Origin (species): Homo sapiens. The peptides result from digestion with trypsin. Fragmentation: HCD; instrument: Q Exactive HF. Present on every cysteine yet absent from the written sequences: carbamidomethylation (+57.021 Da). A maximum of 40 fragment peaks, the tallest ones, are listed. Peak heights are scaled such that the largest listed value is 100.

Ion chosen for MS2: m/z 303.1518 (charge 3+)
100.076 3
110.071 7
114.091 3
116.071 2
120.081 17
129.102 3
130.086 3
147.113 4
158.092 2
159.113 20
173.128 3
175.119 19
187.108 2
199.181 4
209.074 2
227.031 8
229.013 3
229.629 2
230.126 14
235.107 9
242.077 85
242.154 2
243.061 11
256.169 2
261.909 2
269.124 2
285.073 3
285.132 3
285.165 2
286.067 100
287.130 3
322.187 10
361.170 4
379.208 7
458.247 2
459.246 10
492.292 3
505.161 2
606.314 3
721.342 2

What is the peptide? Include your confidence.
SVDFHFR [very strong, 99%]

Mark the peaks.
* 175.119 = y1
* 322.187 = y2
* 459.246 = y3
* 230.126 = y3++
* 606.314 = y4
* 721.342 = y5
* 361.170 = y5++
* 187.108 = b2
* 158.092 = y1-NH3
* 159.113 = a2
* 110.071 = imm(H)
* 120.081 = imm(F)

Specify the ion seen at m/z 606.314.
You are looking at y4 at m/z 606.314, which corresponds to the last 4 residues (FHFR), charge 1+.